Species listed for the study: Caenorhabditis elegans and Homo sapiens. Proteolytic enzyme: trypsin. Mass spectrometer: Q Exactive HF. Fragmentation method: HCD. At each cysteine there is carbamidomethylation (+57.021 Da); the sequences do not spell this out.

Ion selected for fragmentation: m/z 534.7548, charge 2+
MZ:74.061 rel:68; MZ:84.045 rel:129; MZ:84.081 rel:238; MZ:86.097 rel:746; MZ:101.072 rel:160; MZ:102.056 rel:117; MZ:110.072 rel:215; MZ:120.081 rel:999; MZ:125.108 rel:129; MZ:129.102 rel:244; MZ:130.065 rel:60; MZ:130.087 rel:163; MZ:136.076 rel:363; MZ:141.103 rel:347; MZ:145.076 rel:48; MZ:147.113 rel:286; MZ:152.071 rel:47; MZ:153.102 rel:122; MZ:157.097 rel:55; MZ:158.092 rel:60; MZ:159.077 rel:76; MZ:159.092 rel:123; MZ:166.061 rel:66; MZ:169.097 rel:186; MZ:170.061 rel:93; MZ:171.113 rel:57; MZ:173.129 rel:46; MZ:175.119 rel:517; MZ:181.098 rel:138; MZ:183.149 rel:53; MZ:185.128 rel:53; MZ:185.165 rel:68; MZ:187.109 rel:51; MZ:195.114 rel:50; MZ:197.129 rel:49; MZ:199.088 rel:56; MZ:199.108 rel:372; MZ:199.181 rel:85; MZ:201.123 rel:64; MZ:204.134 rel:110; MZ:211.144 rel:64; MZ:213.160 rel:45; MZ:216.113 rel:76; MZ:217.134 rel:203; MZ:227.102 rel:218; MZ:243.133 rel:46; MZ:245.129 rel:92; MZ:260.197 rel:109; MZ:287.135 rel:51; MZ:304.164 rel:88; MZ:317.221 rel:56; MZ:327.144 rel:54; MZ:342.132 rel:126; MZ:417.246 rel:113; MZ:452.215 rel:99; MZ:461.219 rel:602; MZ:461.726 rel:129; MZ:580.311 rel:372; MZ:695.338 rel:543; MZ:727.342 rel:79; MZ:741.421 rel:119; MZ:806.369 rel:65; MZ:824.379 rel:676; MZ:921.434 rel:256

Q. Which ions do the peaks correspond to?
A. 120.081 = immonium F | 86.097 = immonium L/I | 824.379 = y6 | 461.219 = y7(2+) | 695.338 = y5 | 175.119 = y1 | 199.108 = int PE-CO | 580.311 = y4 | 136.076 = immonium Y | 921.434 = y7 | 227.102 = int PE | 217.134 = a2 | 84.045 = immonium E-H2O | 342.132 = int PED | 102.056 = immonium E | 417.246 = y3 | 452.215 = y7-H2O(2+) | 245.129 = b2 | 304.164 = y2 | 806.369 = y6-H2O | 158.092 = y1-NH3 | 287.135 = y2-NH3 | 243.133 = int LE

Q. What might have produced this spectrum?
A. FPEDYLER
Reliability: 99%

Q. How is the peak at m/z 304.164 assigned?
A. Peak m/z 304.164 -> y2: the last 2 residues (ER), charge 1+.